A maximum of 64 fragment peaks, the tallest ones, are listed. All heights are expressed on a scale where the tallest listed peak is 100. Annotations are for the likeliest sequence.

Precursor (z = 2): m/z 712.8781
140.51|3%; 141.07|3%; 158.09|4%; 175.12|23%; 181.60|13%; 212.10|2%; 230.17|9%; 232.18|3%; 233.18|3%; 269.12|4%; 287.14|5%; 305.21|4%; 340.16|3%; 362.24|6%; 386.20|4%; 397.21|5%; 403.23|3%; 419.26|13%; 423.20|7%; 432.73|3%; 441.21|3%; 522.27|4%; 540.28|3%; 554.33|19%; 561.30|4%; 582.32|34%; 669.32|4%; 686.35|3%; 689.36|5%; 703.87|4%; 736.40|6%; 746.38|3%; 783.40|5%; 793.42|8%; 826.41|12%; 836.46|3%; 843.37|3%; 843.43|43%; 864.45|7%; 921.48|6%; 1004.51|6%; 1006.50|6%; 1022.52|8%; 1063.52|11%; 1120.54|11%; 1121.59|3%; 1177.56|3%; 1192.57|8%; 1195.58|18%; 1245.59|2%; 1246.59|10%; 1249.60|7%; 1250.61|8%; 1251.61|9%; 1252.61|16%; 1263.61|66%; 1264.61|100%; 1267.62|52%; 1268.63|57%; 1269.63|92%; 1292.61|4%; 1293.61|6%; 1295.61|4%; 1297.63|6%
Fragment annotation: 175.12 = y1 +R, 403.23 = y3 +VE, 561.30 = y5 +GT, 689.36 = y7 +GA, 746.38 = y8 +G, 843.43 = y9 +P, 1006.50 = y10 +Y, 1063.52 = y11 +G, 362.24 = b1 +(+304.21)-G, 419.26 = b2 +G, 582.32 = b3 +Y, 736.40 = b5 +PG, 793.42 = b6 +G, 864.45 = b7 +A, 921.48 = b8 +G, 1022.52 = b9 +T, 1121.59 = b10 +V, 158.09 = y1-NH3, 287.14 = y2-NH3, 386.20 = y3-NH3, 826.41 = y9-NH3, 1004.51 = b9-H2O, 554.33 = a3, 836.46 = a7, 703.87 = precursor-H2O++, 212.10 = internal PGG, 340.16 = internal PGGAG, 441.21 = internal PGGAGT, 305.21 = tag ion
Proposed peptide: (+304.21)-GGYPGGAGTVER, firm
Mods: a TMTpro tag on the N-terminus
Chemical formula: C55[13C]7H98N16[15N]2O20
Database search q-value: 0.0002
From protein: Frizzled-1 (Fzd1, O70421)
Position in protein: 255-266
Organism: Mus musculus
Neutral mass: 1423.742 Da
Order taken from the database: none

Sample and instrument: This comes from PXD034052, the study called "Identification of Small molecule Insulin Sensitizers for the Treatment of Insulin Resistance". Biological source: Mus musculus. Experimental condition: multiplex: pooled TMTpro-16plex channels of mixed experimental conditions. Protease used: trypsin. Which instrument and fragmentation? Orbitrap Eclipse and HCD.